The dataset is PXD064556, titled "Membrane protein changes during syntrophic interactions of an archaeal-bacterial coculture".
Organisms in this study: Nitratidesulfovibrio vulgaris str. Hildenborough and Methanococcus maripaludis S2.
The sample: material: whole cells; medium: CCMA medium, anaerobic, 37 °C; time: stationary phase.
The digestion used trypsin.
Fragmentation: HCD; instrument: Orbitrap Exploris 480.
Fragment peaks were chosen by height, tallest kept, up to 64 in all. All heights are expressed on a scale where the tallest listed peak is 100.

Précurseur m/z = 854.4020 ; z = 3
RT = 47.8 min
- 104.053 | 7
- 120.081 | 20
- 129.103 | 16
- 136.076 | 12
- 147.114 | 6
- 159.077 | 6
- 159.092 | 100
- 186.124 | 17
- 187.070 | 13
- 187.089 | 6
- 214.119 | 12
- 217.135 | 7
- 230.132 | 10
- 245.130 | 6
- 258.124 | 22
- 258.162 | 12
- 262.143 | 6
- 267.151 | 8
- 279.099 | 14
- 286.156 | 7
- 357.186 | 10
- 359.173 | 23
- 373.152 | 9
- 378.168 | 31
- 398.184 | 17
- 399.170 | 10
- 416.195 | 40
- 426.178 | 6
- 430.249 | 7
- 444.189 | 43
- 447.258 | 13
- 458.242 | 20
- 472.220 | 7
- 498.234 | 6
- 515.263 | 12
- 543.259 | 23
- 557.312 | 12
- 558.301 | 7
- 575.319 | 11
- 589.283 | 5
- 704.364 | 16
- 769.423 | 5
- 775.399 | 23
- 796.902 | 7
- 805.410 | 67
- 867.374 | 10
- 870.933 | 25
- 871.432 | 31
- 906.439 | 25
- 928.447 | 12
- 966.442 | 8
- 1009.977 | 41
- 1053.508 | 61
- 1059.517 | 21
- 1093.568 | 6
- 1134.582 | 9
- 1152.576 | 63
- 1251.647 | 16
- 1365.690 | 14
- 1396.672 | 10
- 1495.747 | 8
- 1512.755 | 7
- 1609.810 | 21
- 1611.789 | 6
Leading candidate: ADAWVYDMPFNVVFMAEQGKDK 99%
Modifications: none | Formula: C117H169N27O34S2 | Theoretical neutral mass: 2560.1767 Da | Precursor error: +2.9 ppm | Intensity explained: 88% | Protein match: Amino acid ABC transporter, periplasmic amino acid-binding protein (DVU_0966, Q72DG3) | Position in protein: 192-213 | Organism: Nitratidesulfovibrio vulgaris | Neutral mass: 2560.184 Da | Order taken from the database: A1-D2, A3-W4, G19-K20
Peak annotations: 147.114 [y1], 262.143 [y2], 447.258 [y4], 575.319 [y5], 704.364 [y6], 775.399 [y7], 906.439 [y8], 1053.508 [y9], 1152.576 [y10], 1251.647 [y11], 1365.690 [y12], 1512.755 [y13], 1609.810 [y14], 805.410 [y14^2+], 870.933 [y15^2+], 928.447 [y16^2+], 1009.977 [y17^2+], 1059.517 [y18^2+], 187.070 [b2], 444.189 [b4], 543.259 [b5], 129.103 [y1-18], 557.312 [y5-18], 1495.747 [y13-17], 796.902 [y14-17^2+], 426.178 [b4-18], 159.077 [a2], 416.195 [a4], 515.263 [a5], 186.124 [GK internal], 214.119 [NV internal], 217.135 [PF-28 internal], 245.130 [PF internal], 258.124 [AW internal], 258.162 [WV-28 internal], 279.099 [YD internal], 286.156 [WV internal], 359.173 [PFN internal], 373.152 [DAW internal], 378.168 [VYD internal], 458.242 [PFNV internal], 472.220 [DAWV internal], 104.053 [Imm-M], 120.081 [Imm-F], 136.076 [Imm-Y], 159.092 [Imm-W], 871.432 [y15^2+ iso1]